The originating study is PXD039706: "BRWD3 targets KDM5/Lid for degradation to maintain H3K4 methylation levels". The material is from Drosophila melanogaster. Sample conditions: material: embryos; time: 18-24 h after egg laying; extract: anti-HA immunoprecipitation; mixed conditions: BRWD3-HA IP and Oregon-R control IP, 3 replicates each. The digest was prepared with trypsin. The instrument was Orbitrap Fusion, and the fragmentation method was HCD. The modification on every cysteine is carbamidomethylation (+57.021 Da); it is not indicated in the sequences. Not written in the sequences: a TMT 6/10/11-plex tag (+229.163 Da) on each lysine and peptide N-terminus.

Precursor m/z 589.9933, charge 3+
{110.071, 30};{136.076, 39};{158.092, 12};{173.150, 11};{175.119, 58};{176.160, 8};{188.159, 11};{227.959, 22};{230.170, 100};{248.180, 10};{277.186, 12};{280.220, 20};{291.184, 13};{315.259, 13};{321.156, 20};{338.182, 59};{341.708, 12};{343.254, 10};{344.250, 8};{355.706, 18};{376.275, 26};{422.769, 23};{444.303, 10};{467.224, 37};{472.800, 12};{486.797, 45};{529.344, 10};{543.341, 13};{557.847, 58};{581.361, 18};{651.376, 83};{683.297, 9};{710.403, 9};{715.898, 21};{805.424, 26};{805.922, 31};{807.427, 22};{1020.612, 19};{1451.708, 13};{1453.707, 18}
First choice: KQEQLTDEYR
Probability: 99%
Elemental formula: C71[13C]8H128N18[15N]2O25; Protein match: Glutathione S transferase T1 (GstT1, Q7K0B6); Residues whose order the peaks leave open: K1-E3, T6-D7
Explained peaks:
175.119: y1
338.182: y2
467.224: y3
683.297: y5
422.769: b3++
486.797: b4++
543.341: b5++
651.376: b7++
715.898: b8++
158.092: y1-NH3
321.156: y2-NH3
136.076: immonium Y
230.170: whole tag